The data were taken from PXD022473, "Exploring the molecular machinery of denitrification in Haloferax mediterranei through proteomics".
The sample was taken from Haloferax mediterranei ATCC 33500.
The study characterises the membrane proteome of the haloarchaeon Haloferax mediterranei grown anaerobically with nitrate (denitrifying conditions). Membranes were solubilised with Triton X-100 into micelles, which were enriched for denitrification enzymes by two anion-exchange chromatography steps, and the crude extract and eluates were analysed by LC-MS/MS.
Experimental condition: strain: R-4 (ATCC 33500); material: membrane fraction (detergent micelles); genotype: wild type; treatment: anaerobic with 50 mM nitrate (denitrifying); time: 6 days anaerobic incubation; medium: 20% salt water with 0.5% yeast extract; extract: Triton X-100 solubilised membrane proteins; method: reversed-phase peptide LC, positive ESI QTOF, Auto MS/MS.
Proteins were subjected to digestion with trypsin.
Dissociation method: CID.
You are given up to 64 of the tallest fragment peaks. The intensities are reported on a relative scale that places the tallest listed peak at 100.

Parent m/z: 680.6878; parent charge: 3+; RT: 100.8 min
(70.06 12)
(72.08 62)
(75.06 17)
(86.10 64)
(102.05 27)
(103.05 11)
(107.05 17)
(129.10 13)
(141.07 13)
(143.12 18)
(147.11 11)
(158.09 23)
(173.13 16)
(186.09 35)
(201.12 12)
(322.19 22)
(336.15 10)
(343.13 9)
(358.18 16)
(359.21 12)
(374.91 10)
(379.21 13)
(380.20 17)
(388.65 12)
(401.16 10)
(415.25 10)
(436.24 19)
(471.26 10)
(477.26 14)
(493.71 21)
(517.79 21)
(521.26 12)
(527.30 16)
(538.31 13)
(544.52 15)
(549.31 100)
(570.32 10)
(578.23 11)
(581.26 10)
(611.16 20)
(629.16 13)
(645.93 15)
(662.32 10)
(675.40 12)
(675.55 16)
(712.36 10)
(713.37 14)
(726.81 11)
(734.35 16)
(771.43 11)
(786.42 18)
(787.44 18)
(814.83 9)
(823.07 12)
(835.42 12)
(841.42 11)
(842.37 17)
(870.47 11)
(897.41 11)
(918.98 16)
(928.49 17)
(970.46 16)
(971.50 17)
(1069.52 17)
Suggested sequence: NAPPYLTLTVEEYGIGFR [very strong, 99%]
Formula: C95H142N22O28
Error: +2.5 ppm
Bond coverage: 9 of 17
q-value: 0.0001
Measured neutral mass: 2039.042 Da
Explained peaks:
322.19: y2
379.21: y3
549.31: y5
712.36: y6
841.42: y7
970.46: y8
1069.52: y9
186.09: b2
870.47: b8
971.50: b9
918.98: y16-18^2+
158.09: a2
358.18: internal PPY
471.26: internal PPYL
70.06: immonium P
72.08: immonium V
86.10: immonium L/I
102.05: immonium E